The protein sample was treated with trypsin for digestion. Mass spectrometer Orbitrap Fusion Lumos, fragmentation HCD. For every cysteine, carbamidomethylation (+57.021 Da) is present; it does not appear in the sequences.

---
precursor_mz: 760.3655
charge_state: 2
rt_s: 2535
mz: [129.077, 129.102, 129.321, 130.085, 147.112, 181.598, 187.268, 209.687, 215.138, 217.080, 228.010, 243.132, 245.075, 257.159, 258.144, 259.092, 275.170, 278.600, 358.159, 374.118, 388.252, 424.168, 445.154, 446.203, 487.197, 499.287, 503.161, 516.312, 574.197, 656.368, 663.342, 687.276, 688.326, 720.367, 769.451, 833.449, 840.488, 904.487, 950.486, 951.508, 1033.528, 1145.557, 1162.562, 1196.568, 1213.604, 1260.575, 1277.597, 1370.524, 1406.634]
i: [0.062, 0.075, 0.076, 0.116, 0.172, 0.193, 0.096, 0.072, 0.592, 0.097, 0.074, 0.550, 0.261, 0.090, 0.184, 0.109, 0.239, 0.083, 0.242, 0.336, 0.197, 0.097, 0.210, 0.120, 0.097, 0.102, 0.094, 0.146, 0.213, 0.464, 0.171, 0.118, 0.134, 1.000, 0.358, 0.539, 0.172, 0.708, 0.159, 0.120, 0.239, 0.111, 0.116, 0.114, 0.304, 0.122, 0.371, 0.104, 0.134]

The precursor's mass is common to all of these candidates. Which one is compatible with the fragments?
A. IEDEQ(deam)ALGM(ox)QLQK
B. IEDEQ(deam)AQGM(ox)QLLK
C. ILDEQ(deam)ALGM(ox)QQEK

Option A: IEDEQ(deam)ALGM(ox)QLQK. Match counts for b and y ions: 16 for A, 11 for B and 2 for C.

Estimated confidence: firm
Fragment annotation:
129.102: y1-H2O
130.085: y1-NH3
147.112: y1
215.138: a2
217.080: int(ED-CO)
243.132: b2
245.075: int(ED)
257.159: y2-H2O
258.144: y2-NH3
259.092: int(EQ(deam))
275.170: y2
358.159: b3
374.118: int(EDE)
388.252: y3
445.154: int(DEQ(deam)A)
446.203: int(LGM(ox)Q)
487.197: b4
499.287: y4-NH3
503.161: int(EDEQ(deam))
516.312: y4
656.368: y6-CH4SO
663.342: y5
687.276: b6
720.367: y6
769.451: y7-CH4SO
833.449: y7
840.488: y8-CH4SO
904.487: y8
1033.528: y9
1162.562: y10
1213.604: y11-CH4SO
1260.575: y11-NH3
1277.597: y11
1406.634: y12